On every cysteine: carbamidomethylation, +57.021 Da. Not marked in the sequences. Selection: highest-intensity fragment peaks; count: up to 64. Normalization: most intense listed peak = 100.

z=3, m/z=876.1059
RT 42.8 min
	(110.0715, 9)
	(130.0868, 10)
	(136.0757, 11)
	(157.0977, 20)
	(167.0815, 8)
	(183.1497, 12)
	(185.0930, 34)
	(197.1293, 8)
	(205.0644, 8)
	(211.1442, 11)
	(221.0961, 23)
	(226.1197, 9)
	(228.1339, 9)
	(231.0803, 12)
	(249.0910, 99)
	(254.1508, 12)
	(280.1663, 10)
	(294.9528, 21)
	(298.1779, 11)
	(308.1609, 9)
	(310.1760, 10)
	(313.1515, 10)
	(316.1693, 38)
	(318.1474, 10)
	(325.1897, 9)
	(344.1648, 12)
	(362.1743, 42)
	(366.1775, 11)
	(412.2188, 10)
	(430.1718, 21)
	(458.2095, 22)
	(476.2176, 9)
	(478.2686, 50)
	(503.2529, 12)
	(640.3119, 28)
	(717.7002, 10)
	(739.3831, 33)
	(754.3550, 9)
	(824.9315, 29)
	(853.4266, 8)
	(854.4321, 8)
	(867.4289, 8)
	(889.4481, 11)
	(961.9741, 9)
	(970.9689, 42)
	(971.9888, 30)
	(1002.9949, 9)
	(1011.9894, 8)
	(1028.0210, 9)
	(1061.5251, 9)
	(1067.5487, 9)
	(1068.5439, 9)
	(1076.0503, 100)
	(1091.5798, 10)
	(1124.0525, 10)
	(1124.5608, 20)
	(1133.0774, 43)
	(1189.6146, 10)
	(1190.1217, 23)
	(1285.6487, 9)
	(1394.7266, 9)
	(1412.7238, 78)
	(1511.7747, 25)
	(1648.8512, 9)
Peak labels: y2 310.1760 | y4 478.2686 | y9 1091.5798 | y12 1412.7238 | y13 1511.7747 | y14 1648.8512 | y14^2+ 824.9315 | y15^2+ 889.4481 | y16^2+ 970.9689 | y18^2+ 1076.0503 | y19^2+ 1133.0774 | y20^2+ 1189.6146 | b2 249.0910 | b3 362.1743 | b4 476.2176 | y1-NH3 130.0868 | y12-H2O 1394.7266 | y16-H2O^2+ 961.9741 | y18-NH3^2+ 1067.5487 | y19-H2O^2+ 1124.0525 | y19-NH3^2+ 1124.5608 | b2-CH4SO 185.0930 | b2-H2O 231.0803 | b3-CH4SO 298.1779 | b3-H2O 344.1648 | b4-CH4SO 412.2188 | b4-H2O 458.2095 | a2 221.0961 | internal VG 157.0977 | internal PI-CO 183.1497 | internal PI 211.1442 | internal IN 228.1339 | internal INP 325.1897 | internal EHV 366.1775 | internal YEH 430.1718 | internal PIYE 503.2529 | internal PIYEH 640.3119 | internal PIYEHV 739.3831 | imm(H) 110.0715 | imm(Y) 136.0757 | y20^2+ iso1 1190.1217
Sequences that fit:
1. M[Oxidation]TINPIYEHVGYTTLNREPAYK [99%]
Modified residues: oxidation on M1
Monoisotopic mass: 2625.2897 Da
Bond coverage: 11 of 21
From protein: N-chimaerin (CHN1, P15882)
Residues: 137-158
Species: Homo sapiens
Measured neutral mass: 2625.296 Da

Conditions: The sample was taken from Homo sapiens. Proteins were cut into peptides with trypsin. Spectra were acquired by HCD fragmentation.